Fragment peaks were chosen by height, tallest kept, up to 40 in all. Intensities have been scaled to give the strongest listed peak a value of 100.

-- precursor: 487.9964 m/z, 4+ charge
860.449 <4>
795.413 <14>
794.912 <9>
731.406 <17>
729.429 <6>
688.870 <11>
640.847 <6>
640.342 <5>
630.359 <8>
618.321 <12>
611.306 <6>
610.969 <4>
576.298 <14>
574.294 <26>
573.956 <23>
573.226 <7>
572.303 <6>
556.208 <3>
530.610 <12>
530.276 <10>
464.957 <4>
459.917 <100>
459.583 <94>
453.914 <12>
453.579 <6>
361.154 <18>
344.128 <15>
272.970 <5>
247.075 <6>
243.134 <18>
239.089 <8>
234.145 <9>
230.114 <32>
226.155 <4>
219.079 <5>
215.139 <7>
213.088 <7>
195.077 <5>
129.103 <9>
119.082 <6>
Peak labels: 234.145 -> y2 | 576.298 -> y9^2 | 640.342 -> y10^2 | 688.870 -> y11^2 | 459.583 -> y11^3 | 794.912 -> y13^2 | 530.276 -> y13^3 | 573.956 -> y14^3 | 230.114 -> b2 | 361.154 -> b3 | 129.103 -> y1-18 | 213.088 -> b2-17 | 344.128 -> b3-17 | 556.208 -> b5-17 | 226.155 -> internal PK | 459.917 -> y11^3 M+1 | 530.610 -> y13^3 M+1 | 574.294 -> y14^3 M+1 | 640.847 -> y10^2 M+1 | 795.413 -> y13^2 M+1
Interpretation: TQMPDPKTFKQHFESK
Confidence in the match: fairly high
Modifications: none | Precursor error: +2.7 ppm | Share of listed intensity explained: 74% | Backbone bonds with an ion: 6 of 15 | Protein match: Zinc finger protein 706 (ZNF706, Q9Y5V0) | Location: 46-61 | Precursor neutral mass: 1947.956 Da

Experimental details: The origin of the sample is Homo sapiens. Enzymatic digestion was performed using trypsin. Which fragmentation method? HCD.